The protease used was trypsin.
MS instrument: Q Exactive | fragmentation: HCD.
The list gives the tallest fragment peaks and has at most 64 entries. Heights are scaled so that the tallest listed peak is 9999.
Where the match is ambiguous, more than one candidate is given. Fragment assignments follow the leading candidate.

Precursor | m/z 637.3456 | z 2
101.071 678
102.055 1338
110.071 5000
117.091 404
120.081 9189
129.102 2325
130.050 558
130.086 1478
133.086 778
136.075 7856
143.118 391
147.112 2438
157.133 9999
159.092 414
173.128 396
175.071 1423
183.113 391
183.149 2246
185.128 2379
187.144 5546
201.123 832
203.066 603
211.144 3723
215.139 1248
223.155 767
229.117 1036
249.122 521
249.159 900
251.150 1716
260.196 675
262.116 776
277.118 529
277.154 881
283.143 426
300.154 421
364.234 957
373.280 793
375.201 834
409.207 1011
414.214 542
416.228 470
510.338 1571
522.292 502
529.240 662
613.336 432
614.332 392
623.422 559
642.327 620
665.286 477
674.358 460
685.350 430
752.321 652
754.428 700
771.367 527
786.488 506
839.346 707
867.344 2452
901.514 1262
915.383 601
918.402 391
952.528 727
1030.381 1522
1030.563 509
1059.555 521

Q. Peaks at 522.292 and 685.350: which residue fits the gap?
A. Observed 163.058, residue mass 163.063, matched to tyrosine (Y).

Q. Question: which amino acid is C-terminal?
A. Lysine, written K.

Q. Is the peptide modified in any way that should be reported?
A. Modifications to report: none.

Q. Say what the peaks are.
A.
- y1 +K, 147.112
- y3 +FD, 409.207
- y4 +I, 522.292
- y5 +Y, 685.350
- y8 +FNL, 1059.555
- b2 +TI, 215.139
- y1-H2O, 129.102
- y1-NH3, 130.086
- a2, 187.144
- internal IFN, 375.201
- imm. F, 120.081
- imm. Y, 136.075

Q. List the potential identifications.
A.
1. TIFNLYIFDK [0.99]

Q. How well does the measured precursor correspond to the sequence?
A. Taking 637.3450 as the calculated m/z, the error equals +1.0 ppm.

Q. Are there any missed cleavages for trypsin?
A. None.

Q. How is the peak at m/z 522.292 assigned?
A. m/z 522.292 corresponds to y4, i.e. the last 4 residues (IFDK), charge 1+.